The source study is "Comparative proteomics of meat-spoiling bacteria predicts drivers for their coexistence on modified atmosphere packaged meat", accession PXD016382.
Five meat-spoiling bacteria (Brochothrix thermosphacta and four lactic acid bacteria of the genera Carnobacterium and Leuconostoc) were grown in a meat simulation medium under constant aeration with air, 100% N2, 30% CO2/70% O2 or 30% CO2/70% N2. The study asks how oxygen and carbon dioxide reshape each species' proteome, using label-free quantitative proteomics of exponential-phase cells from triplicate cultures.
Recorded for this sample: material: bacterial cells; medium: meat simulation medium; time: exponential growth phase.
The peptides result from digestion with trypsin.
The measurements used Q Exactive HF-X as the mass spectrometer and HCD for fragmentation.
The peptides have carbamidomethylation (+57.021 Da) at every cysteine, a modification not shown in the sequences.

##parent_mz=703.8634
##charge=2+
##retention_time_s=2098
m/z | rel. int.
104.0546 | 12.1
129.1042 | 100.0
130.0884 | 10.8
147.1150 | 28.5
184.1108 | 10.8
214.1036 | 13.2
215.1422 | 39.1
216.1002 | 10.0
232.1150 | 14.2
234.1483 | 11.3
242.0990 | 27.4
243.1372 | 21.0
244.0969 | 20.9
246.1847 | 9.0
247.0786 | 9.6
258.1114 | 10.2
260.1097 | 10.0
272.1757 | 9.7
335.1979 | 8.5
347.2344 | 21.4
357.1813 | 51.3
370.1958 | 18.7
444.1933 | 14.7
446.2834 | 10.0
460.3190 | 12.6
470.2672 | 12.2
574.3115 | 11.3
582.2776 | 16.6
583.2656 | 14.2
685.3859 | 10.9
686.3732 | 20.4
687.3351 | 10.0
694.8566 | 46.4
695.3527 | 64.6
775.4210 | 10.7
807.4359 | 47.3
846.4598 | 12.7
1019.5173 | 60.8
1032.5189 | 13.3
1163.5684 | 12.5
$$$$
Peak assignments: 104.0546 -> imm. M, 129.1042 -> y1-H2O, 130.0884 -> y1-NH3, 147.1150 -> y1, 232.1150 -> a2, 242.0990 -> b2-H2O, 246.1847 -> y2, 260.1097 -> b2, 347.2344 -> y3, 370.1958 -> b3-H2O, 574.3115 -> y10^2, 582.2776 -> b5-H2O, 583.2656 -> b5-NH3, 694.8566 -> precursor-H2O^2, 695.3527 -> precursor-NH3^2, 807.4359 -> y7, 1019.5173 -> y9
Interpretation: QMKPDPEFSTVK
Conf.: almost certain
Next best: none
Modifications: none | Chemical formula: C62H99N15O20S | Calculated mass: 1405.6912 Da | Error: +15.0 ppm | Matched intensity: 59% | Bonds covered: 6 of 11 | Neutral mass: 1405.712 Da | Order taken from the database: Q1-M2, P4-D5, P6-S9